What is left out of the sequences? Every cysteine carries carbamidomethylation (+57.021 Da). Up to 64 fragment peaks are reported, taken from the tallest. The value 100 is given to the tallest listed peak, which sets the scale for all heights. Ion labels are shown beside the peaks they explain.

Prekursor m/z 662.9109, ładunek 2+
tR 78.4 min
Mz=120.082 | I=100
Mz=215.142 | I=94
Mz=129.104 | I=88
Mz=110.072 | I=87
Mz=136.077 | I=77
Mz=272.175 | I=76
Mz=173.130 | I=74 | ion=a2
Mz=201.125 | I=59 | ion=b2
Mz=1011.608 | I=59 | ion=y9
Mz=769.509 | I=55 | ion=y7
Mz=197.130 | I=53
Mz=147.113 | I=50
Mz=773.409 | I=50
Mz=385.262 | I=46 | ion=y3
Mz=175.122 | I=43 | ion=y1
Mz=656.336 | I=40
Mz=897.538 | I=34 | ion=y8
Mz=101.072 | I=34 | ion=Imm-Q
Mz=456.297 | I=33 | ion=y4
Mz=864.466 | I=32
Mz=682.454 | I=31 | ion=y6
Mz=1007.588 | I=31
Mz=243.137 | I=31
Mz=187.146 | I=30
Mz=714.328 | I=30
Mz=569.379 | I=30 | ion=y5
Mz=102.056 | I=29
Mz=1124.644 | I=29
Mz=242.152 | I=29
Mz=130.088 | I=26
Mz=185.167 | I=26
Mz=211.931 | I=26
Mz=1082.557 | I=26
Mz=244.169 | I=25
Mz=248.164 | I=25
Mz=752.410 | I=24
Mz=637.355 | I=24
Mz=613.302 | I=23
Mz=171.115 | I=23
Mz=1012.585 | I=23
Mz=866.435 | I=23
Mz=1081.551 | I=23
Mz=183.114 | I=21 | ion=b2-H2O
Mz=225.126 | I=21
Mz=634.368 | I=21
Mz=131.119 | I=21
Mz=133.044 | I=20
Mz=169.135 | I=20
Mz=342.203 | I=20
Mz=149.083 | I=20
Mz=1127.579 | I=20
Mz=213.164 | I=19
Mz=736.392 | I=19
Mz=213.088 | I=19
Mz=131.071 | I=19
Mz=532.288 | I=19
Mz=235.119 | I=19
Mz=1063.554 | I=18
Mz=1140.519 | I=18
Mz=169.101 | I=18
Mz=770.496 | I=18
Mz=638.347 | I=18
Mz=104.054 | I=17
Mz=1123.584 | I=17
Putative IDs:
#1 VTINQSLLAPLR (prob. 99%)
Elemental formula: C59H105N17O17 | Intensity explained: 24% | Backbone bonds with an ion: 9 of 11 | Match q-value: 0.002 | Protein match: Keratin, type II cytoskeletal 7 (KRT7, P08729) | Residues: 66-77 | Protein's organism: Homo sapiens | Termini: one end was not made by the enzyme | Residues the ladder does not order: V1-T2, P10-L11

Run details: The biological source of the sample is Homo sapiens. Urea lysis, FASP trypsin digestion; nanoLC (EASY nLC 1200, 30 cm C18, 150 min gradient) on Q Exactive HF-X, data-dependent acquisition, HCD top 60. Conditions of this sample: strain: HK-2; material: cells. Protease: trypsin. Fragmentation type: HCD.